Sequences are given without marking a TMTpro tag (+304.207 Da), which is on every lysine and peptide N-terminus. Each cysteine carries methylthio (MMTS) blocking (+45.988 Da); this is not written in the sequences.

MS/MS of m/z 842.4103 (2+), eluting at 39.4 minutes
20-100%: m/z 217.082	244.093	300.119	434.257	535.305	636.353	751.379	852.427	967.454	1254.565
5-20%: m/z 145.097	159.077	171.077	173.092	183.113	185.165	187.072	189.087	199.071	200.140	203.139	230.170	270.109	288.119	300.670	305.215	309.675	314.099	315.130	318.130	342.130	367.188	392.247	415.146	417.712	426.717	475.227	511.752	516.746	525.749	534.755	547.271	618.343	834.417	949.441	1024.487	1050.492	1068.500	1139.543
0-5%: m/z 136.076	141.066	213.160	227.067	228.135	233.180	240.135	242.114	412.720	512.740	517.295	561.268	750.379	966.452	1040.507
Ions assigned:
- 203.139: y2
- 434.257: b1
- 535.305: b2
- 636.353: b3
- 751.379: b4
- 852.427: b5
- 967.454: b6
- 1068.500: b7
- 1139.543: b8
- 1254.565: b9
- 517.295: b2-H2O
- 618.343: b3-H2O
- 834.417: b5-H2O
- 949.441: b6-H2O
- 1050.492: b7-H2O
- 1040.507: a7
- 145.097: int TA-CO
- 159.077: int AD-CO
- 173.092: int TA
- 185.165: int VI-CO
- 187.072: int AD
- 189.087: int TD-CO
- 199.071: int TD-H2O
- 200.140: int QV-CO
- 213.160: int VI
- 217.082: int TD
- 228.135: int QV
- 244.093: int DQ
- 270.109: int DTA-H2O
- 288.119: int DTA
- 300.119: int TTD-H2O
- 315.130: int ADQ
- 318.130: int TTD
- 305.215: whole tag
Proposed sequence: ETTDTDTADQVIA
Confidence: 0.99
Calculated mass: 1682.8171 Da
Precursor error: -6.6 ppm
Intensity explained: 74%
Bond coverage: 10 of 12
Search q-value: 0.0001
Protein: Alpha-actinin-4 (ACTN4, O43707)
Location: 838-850
Species: Homo sapiens
Neutral mass: 1682.806 Da
Specificity: one end was not made by the enzyme

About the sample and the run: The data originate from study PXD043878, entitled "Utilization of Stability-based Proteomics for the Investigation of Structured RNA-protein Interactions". Sample organism: Homo sapiens. Conditions of this sample: strain: LNCaP; material: nuclear lysate. Proteins were cut into peptides with trypsin. Fragmentation was carried out by HCD, with Orbitrap Exploris 480 as the instrument.